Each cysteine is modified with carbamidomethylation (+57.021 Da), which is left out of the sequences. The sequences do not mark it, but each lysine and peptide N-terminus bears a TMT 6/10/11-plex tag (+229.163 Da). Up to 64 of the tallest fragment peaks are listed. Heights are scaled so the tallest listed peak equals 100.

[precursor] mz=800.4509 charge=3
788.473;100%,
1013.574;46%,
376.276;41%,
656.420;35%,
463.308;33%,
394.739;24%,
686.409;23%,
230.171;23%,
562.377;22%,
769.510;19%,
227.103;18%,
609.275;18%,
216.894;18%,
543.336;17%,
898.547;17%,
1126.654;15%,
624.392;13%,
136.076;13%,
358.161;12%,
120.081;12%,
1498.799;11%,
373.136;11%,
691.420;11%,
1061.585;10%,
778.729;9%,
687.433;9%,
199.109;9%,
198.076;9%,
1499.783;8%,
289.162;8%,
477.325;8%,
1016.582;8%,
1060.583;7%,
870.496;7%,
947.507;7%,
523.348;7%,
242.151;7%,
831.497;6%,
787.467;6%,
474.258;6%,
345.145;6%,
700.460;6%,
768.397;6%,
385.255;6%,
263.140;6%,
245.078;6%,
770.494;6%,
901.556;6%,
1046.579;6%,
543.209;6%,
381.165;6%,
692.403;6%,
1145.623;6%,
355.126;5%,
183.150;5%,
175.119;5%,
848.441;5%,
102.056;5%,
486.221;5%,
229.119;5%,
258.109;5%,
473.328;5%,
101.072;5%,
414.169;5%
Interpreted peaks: y_1 +K (376.276) | y_2 +S (463.308) | y_3 +V (562.377) | y_4 +E (691.420) | y_5 +P (788.473) | y_5^2 (394.739) | y_6 +L (901.556) | y_7 +D (1016.582) | y_8 +E (1145.623) | b_3 +EAI (543.336) | b_4 +I (656.420) | b_5 +L (769.510) | b_6 +E (898.547) | b_7 +D (1013.574) | b_8 +L (1126.654) | b_11 +QED (1498.799) | int. PE-28 (199.109) | int. PE (227.103) | int. DL (229.119) | int. LQ (242.151) | int. ED (245.078) | int. QE (258.109) | int. QED-18 (355.126) | int. LED (358.161) | int. QED (373.136) | int. EDLQ (486.221) | imm(Q) (101.072) | imm(E) (102.056) | whole tag (230.171)
Interpretation: EAIILEDLQEDLPEVSK
Certainty: almost certain
Error: +2.5 ppm
Backbone bonds with an ion: 14 of 16
Protein's organism: Rattus norvegicus
Measured neutral mass: 2398.331 Da

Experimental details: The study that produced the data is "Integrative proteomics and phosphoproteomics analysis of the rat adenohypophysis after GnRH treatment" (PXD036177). Sample source (organism): Rattus norvegicus. Sample details: material: adenohypophysis; multiplexed conditions: negative control and GnRH (gonadorelin) treated. enzyme=trypsin. The spectra come from Q Exactive HF, and fragmentation was by HCD.